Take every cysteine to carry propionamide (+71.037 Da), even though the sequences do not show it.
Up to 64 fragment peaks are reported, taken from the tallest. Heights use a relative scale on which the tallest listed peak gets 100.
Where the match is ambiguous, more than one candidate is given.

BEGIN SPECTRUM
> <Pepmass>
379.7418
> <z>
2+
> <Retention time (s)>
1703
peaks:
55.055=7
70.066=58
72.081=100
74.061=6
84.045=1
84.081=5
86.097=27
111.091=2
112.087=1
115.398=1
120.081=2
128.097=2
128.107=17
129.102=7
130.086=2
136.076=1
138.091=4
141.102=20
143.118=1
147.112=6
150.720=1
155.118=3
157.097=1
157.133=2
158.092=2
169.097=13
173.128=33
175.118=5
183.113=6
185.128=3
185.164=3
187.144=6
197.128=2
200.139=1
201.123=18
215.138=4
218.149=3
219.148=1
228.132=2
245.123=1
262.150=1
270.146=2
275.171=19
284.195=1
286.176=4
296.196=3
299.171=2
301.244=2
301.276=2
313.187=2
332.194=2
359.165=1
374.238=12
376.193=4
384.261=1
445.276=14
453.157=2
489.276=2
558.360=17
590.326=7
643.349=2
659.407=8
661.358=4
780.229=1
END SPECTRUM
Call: VTLAVGAK - 99%
Modified residues: none | Calculated monoisotopic mass: 757.4698 Da | Precursor mass error: -1.0 ppm | Matched intensity: 64% | Cleavages seen: 7 of 7 | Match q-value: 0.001 | Precursor neutral mass: 757.469 Da
Fragment ions: 72.08 (immonium V) | 173.13 (a2) | 86.10 (immonium L/I) | 275.17 (y3) | 201.12 (b2) | 558.36 (y6) | 445.28 (y5) | 374.24 (y4) | 659.41 (y7) | 129.10 (y1-H2O) | 147.11 (y1) | 187.14 (internal TL-CO) | 183.11 (b2-H2O) | 74.06 (immonium T) | 84.08 (immonium K-NH3) | 215.14 (internal TL) | 286.18 (internal TLA) | 218.15 (y2) | 185.13 (internal LA) | 296.20 (b3-H2O) | 197.13 (internal TL-H2O) | 228.13 (internal AVG) | 130.09 (y1-NH3) | 299.17 (internal AVGA) | 157.13 (internal LA-CO) | 200.14 (y2-H2O) | 157.10 (internal VG) | 284.20 (internal LAV)

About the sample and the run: Recorded for this sample: method: Q Exactive HF. Digestion: trypsin. Dissociation method: HCD.